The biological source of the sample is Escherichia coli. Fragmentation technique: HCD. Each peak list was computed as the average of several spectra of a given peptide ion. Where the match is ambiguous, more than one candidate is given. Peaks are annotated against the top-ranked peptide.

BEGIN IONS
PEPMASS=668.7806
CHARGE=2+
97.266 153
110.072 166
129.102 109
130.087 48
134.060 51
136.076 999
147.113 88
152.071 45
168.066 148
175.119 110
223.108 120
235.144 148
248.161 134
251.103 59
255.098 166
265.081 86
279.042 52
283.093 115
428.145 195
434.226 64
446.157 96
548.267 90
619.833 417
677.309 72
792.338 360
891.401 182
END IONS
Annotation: y1 147.113, y2 248.161, y4 434.226, y5 548.267, y6 677.309, y7 792.338, y8 891.401, b2 283.093, b3 446.157, y1-H2O 129.102, y1-NH3 130.087, b2-H2O 265.081, b3-H2O 428.145, a1 168.066, a2 255.098, int(SY-CO) 223.108, int(SY) 251.103, immonium Y 136.076
Assignment: Y(diox)SYVDENGETK (very strong)
Formula: C56H81N13O25
Calculated mass: 1335.5467 Da
Intensity explained: 73%
Bond coverage: 8 of 10